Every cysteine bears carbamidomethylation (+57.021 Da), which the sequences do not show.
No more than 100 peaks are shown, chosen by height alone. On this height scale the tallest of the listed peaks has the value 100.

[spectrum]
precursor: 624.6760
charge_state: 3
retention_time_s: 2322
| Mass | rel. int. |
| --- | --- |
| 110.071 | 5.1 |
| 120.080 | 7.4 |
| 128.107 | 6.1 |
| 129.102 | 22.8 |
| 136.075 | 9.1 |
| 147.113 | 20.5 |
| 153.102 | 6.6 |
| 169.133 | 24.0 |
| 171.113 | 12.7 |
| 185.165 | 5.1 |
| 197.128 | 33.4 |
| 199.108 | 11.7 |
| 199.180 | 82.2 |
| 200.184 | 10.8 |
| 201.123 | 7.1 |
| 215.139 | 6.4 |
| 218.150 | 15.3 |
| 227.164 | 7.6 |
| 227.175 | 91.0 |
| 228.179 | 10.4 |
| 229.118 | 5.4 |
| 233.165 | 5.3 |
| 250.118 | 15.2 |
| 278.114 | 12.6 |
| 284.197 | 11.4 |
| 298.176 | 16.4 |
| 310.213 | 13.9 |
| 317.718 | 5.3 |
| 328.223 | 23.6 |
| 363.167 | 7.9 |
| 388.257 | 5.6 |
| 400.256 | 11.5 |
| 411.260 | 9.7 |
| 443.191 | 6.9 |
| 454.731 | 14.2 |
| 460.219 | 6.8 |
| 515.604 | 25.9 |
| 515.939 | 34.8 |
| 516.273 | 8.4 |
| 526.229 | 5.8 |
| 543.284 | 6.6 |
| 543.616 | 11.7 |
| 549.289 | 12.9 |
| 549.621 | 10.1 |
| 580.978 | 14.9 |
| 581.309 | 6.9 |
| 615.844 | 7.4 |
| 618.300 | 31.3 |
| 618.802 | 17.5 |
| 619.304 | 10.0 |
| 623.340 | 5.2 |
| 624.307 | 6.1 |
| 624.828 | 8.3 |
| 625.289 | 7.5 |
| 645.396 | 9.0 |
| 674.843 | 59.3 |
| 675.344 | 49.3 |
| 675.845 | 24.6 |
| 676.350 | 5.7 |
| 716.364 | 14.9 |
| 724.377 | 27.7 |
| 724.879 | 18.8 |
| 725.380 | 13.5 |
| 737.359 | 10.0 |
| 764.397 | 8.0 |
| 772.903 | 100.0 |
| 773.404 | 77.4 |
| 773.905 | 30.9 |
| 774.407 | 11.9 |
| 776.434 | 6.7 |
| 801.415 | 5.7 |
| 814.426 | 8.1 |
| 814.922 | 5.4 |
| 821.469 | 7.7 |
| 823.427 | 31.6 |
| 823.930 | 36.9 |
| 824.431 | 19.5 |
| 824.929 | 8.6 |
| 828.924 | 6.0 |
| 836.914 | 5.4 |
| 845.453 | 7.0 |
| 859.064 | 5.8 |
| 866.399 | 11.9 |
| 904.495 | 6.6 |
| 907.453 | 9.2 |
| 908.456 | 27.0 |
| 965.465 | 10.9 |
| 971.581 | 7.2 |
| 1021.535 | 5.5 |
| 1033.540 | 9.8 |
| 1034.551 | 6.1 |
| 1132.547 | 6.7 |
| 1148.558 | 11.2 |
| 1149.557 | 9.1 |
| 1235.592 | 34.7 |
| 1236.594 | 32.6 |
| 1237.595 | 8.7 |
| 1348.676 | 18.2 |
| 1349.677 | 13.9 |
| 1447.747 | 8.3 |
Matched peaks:
147.113	y1 +K
218.150	y2 +A
388.257	y4 +AV
645.396	y6 +KE
776.434	y7 +M
904.495	y8 +Q
1033.540	y9 +E
1148.558	y10 +D
1235.592	y11 +S
618.300	y11++
1348.676	y12 +L
674.843	y12++
1447.747	y13 +V
724.377	y13++
772.903	y14++ +P
515.604	y14+++
823.427	y15++ +T
549.289	y15+++
227.175	b2 +IL
328.223	b3 +T
129.102	y1-H2O
201.123	y2-NH3
764.397	y14-NH3++
814.426	y15-H2O++
310.213	b3-H2O
821.469	b8-H2O
199.180	a2
169.133	internal-PV-CO
171.113	internal-AV
197.128	internal-PV
199.108	internal-TP
215.139	internal-LT
298.176	internal-TPV
411.260	internal-LTPV
460.219	internal-MKEA
200.184	a2 iso1
228.179	b2 iso1
515.939	y14+++ iso1
516.273	y14+++ iso2
549.621	y15+++ iso1
618.802	y11++ iso1
619.304	y11++ iso2
675.344	y12++ iso1
675.845	y12++ iso2
676.350	y12++ iso3
724.879	y13++ iso1
725.380	y13++ iso2
773.404	y14++ iso1
773.905	y14++ iso2
774.407	y14++ iso3
814.922	y15-H2O++ iso1
823.930	y15++ iso1
824.431	y15++ iso2
824.929	y15++ iso3
1034.551	y9 iso1
1149.557	y10 iso1
1236.594	y11 iso1
1237.595	y11 iso2
1349.677	y12 iso1
Best candidate: ILTPVLSDEQMKEAVAK
Confidence: confident, 99%
Formula: C82H142N20O27S
Calculated mass: 1871.0074 Da
Mass error: -0.7 ppm
Matched intensity: 78%
Bond coverage: 13 of 16

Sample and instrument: Organism(s): Prevotella intermedia ATCC 25611 = DSM 20706. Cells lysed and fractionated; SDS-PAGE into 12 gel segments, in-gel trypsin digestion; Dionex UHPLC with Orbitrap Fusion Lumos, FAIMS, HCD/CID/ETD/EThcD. The sample: strain: ATCC 25611. The digest was prepared with trypsin. For these measurements the instrument was Orbitrap Fusion Lumos.